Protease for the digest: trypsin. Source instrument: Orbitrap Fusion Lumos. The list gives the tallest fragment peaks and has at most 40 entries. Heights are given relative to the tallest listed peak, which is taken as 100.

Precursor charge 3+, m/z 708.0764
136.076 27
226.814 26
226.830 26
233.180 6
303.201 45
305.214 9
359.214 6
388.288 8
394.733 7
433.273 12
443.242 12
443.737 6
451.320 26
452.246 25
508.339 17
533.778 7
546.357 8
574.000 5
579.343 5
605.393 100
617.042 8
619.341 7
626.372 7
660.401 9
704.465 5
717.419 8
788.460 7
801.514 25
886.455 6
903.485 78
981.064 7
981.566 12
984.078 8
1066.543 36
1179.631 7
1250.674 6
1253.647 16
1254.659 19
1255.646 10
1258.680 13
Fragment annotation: [(605.393, "y3"), (903.485, "b6"), (303.201, "y3 2+"), (1066.543, "b7"), (136.076, "immonium Y"), (451.320, "y1"), (801.514, "y5"), (508.339, "y2"), (433.273, "b1"), (660.401, "b3"), (305.214, "cleaved tag"), (546.357, "b2"), (717.419, "b4"), (788.460, "b5"), (1179.631, "b8"), (1250.674, "b9"), (886.455, "b6-NH3"), (704.465, "y4")]
Ranked matches: {"(tmtpro)-QINGADYLAAPVPGK(tmtpro)": "almost certain, 99%"}
PTMs: a TMTpro tag on the N-terminus and a TMTpro tag on K15 | Error: -0.3 ppm | Explained intensity: 64% | Bonds covered: 14 of 14